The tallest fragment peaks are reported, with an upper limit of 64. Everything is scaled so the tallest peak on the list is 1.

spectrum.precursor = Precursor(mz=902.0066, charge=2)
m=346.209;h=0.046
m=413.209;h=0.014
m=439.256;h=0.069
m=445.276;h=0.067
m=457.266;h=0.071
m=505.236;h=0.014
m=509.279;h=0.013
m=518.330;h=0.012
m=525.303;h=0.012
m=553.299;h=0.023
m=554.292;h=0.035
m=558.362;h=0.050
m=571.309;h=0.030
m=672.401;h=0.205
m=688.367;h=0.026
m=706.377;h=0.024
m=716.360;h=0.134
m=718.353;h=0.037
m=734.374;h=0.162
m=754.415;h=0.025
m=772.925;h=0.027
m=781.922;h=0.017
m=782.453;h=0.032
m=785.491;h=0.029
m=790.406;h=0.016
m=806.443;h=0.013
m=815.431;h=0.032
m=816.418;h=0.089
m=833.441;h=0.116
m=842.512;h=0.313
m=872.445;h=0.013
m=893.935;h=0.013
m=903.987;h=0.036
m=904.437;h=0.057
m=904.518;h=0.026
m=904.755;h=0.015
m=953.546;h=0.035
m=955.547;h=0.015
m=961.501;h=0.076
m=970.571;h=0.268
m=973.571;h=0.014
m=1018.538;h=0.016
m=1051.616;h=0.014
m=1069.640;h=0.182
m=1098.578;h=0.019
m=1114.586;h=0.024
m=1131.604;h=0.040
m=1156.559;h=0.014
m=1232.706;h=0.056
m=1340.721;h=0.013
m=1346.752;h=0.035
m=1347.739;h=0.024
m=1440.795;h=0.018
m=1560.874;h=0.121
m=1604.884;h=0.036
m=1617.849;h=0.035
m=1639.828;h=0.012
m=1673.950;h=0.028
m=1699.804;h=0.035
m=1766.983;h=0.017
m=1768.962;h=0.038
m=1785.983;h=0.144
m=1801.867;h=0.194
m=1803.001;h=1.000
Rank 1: EIK[hydroxyisobutyryl]NYVQGINLVQAK
Confidence in the match: strong, 90%
Elemental formula: C81H135N21O25
Intensity explained: 75%
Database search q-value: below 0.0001
Protein: Large ribosomal subunit protein bL12m (Mrpl12, Q9DB15)
Observed mass: 1801.999 Da
Order not shown by the fragments: Q13-K15
Annotated peaks: y3 346.209, y4 445.276, y5 558.362, y6 672.401, y7 785.491, y8 842.512, y9 970.571, y10 1069.640, y11 1232.706, y12 1346.752, y13 1560.874, y14 1673.950, b3 457.266, b4 571.309, b5 734.374, b6 833.441, b7 961.501, b9 1131.604, y9-NH3 953.546, b3-H2O 439.256, b4-H2O 553.299, b5-H2O 716.360, b6-H2O 815.431, b6-NH3 816.418, b9-NH3 1114.586, b11-H2O 1340.721, a5 706.377, precursor 1803.001

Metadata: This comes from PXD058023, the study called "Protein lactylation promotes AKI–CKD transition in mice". The sample comes from Mus musculus. Recorded for this sample: material: kidney. enzyme=trypsin. Analysis was carried out on timsTOF Pro. The software merged each recognised isotope cluster into one peak at charge 1.